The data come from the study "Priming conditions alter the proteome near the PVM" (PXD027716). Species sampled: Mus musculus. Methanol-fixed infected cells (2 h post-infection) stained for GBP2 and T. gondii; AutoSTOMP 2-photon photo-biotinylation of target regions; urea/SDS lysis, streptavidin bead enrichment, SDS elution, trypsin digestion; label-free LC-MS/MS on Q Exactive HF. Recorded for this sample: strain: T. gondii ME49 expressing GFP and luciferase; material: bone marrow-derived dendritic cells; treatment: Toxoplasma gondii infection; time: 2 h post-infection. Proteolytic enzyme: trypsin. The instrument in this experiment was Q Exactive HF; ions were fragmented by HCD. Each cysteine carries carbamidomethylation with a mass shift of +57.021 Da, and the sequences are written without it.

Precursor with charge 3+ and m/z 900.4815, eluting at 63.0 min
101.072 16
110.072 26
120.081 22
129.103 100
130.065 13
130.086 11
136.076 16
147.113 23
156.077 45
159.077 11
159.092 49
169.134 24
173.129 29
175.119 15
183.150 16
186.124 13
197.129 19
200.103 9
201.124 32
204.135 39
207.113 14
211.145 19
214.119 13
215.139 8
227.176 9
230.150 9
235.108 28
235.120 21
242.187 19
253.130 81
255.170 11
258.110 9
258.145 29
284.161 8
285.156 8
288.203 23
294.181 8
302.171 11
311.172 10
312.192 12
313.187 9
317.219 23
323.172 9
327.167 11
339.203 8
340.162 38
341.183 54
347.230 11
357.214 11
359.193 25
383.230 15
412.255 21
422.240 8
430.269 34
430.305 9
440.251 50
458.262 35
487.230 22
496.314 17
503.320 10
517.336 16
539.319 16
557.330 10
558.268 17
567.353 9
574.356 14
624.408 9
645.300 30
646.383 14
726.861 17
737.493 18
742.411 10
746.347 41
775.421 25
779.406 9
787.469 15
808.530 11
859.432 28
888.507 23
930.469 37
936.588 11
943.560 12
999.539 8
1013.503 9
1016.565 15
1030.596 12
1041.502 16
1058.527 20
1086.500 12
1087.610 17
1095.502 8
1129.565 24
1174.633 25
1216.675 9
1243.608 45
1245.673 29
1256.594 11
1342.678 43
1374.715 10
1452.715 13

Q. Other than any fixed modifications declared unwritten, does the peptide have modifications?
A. Yes. Modification list: oxidation on M11.

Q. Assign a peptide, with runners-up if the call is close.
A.
  KLPLTALAQNM[Oxidation]QEASAQLEESLLGK 99%

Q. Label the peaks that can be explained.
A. 147.113 is y1; 204.135 is y2; 317.219 is y3; 430.305 is y4; 517.336 is y5; 646.383 is y6; 775.421 is y7; 888.507 is y8; 1016.565 is y9; 1087.610 is y10; 1174.633 is y11; 1245.673 is y12; 1374.715 is y13; 242.187 is b2; 624.408 is b6; 737.493 is b7; 808.530 is b8; 936.588 is b9; 129.103 is y1-H2O; 130.086 is y1-NH3; 186.124 is y2-H2O; 999.539 is y9-NH3; 101.072 is immonium Q
Likely also present: AYLPVNESFGFTADLR, charge 2, m/z 900.45; its peaks: 175.119 is y1; 235.108 is b2; 288.203 is y2; 779.406 is y7; 1013.503 is y9; 1256.594 is y11; 1452.715 is y13